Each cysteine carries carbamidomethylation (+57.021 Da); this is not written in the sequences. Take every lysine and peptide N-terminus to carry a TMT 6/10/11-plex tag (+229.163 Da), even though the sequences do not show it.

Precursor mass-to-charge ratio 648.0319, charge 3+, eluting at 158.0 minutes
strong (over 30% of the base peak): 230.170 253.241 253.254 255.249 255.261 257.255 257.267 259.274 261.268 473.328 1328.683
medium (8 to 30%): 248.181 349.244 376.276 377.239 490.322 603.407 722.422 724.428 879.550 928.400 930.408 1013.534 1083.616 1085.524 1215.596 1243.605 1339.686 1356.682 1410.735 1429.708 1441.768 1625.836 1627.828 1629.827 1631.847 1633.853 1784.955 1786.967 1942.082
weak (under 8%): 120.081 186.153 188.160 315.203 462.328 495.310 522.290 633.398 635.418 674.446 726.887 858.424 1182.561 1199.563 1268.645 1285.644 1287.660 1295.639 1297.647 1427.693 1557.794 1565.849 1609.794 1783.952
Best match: FLLAGCGDGTIIPK + a sodium ion in place of a proton (+21.982 Da) (site open)
Chance of being right: 0.90
Measured neutral mass: 1941.074 Da
Fragment ions:
376.276,y1 +K
473.328,y2 +P
1268.645,y10
1339.686,y11 +A
726.887,y12++ +L
1565.849,y13 +L
377.239,b1 +F
490.322,b2 +L
603.407,b3 +L
674.446,b4 +A
1085.524,b8
1243.605,b10 +GT
1356.682,b11 +I
349.244,a1
462.328,a2
1215.596,a10
1328.683,a11
1942.082,precursor
120.081,immonium F
230.170,whole tag

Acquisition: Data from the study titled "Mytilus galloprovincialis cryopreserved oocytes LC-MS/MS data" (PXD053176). Sample from Mytilus galloprovincialis. Recorded for this sample: material: oocytes; multiplexed conditions: seawater control, DMSO 1.5 M, ethylene glycol 1.5 M, each cryoprotectant with flash freezing or monitored slow freezing; fraction: 8. Digest: trypsin. MS used: LTQ Orbitrap Elite.